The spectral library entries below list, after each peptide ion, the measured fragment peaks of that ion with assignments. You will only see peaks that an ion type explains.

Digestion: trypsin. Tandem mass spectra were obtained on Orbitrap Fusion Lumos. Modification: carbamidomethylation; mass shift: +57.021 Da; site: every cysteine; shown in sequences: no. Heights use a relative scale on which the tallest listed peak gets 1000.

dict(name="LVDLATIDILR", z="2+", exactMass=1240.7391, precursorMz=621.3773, peaks=[
    (1029.594, 1000, "y9"),
    (801.483, 587, "y7"),
    (185.165, 573, "a2"),
    (730.446, 454, "y6"),
    (328.187, 373, "b3"),
    (914.566, 252, "y8"),
    (213.160, 226, "b2"),
    (175.119, 156, "y1"),
    (201.123, 134, "int. DL-CO"),
    (401.287, 133, "y3"),
    (629.399, 115, "y5"),
    (516.315, 89, "y4"),
    (300.156, 84, "int. DLA"),
    (1128.655, 81, "y10"),
    (229.119, 76, "int. DL"),
    (215.139, 74, "int. TI"),
    (1011.580, 60, "y9-H2O"),
    (199.180, 55, "int. IL-CO"),
    (783.472, 40, "y7-H2O"),
    (185.128, 37, "int. LA"),
    (187.108, 35, "int. VD-CO"),
    (401.206, 33, "int. DLAT"),
    (288.203, 32, "y2"),
    (227.176, 32, "int. IL"),
    (187.144, 31, "int. TI-CO"),
    (399.223, 30, "int. VDLA"),
    (197.129, 30, "int. TI-H2O"),
    (896.552, 30, "y8-H2O"),
    (330.169, 28, "int. TID"),
    (157.134, 27, "int. LA-CO"),
    (215.103, 25, "int. VD"),
    (441.271, 22, "b4"),
    (271.177, 22, "y2-NH3")
])
Confidence: firm, 99%

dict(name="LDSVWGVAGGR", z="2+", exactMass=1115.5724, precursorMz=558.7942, peaks=[
    (702.369, 1000, "y7"),
    (516.290, 565, "y6"),
    (229.118, 296, "b2"),
    (888.475, 270, "y9"),
    (298.140, 256, "b3-H2O"),
    (316.151, 173, "b3"),
    (175.119, 168, "y1"),
    (360.200, 155, "y4"),
    (159.092, 152, "Imm-W"),
    (201.123, 152, "a2"),
    (1003.496, 134, "y10"),
    (343.172, 131, "y4-NH3"),
    (801.438, 89, "y8"),
    (159.113, 84, "int. SV-CO"),
    (459.268, 75, "y5"),
    (397.208, 59, "b4-H2O"),
    (289.163, 52, "y3"),
    (187.108, 49, "int. SV"),
    (171.113, 46, "int. VA"),
    (228.134, 44, "int. GVA"),
    (232.140, 42, "y2")
])
Confidence: firm, 99%